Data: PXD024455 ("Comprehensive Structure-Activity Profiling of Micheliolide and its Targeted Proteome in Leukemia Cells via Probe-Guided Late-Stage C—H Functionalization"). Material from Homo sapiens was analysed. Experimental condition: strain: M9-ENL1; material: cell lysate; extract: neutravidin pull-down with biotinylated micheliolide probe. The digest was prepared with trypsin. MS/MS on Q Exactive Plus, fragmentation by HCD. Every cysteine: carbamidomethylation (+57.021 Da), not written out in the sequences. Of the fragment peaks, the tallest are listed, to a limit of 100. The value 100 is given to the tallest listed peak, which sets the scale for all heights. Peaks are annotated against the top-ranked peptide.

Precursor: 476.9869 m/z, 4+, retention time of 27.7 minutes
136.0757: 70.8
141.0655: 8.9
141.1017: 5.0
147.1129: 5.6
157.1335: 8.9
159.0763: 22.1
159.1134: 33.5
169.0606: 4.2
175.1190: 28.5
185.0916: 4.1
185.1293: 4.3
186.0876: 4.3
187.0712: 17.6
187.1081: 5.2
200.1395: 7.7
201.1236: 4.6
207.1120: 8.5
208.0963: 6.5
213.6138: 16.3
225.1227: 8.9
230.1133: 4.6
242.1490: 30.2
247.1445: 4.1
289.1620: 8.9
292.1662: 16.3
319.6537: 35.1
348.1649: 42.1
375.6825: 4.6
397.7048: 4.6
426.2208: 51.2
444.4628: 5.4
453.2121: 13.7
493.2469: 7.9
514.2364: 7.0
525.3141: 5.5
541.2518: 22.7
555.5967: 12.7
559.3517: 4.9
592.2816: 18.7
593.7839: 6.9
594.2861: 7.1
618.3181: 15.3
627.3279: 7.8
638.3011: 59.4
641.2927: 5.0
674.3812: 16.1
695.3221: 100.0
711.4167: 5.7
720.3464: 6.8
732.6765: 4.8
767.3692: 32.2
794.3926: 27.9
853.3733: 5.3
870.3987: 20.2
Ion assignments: 136.08: Y immonium, 159.08: internal GE-CO, 169.06: internal GE-H2O, 175.12: y1, 186.09: internal QG, 187.07: internal GE, 213.61: y3 2+, 225.12: b2-NH3, 230.11: internal TQ, 242.15: b2, 289.16: y2, 292.17: internal YK, 319.65: y5 2+, 348.16: y6 2+, 426.22: y3, 453.21: y8-NH3 2+, 493.25: y12 3+, 541.25: y4, 593.78: y10 2+, 594.29: y10 2+ 13C, 638.30: y5, 695.32: y6, 794.39: y7
First choice: IQGEYKYTQVGPDHNR (99%)
Mods: none
Calculated mass: 1903.9177 Da
Precursor mass error: +0.4 ppm
Cleavages seen: 10 of 15
Taxon: Homo sapiens
Precursor neutral mass: 1903.918 Da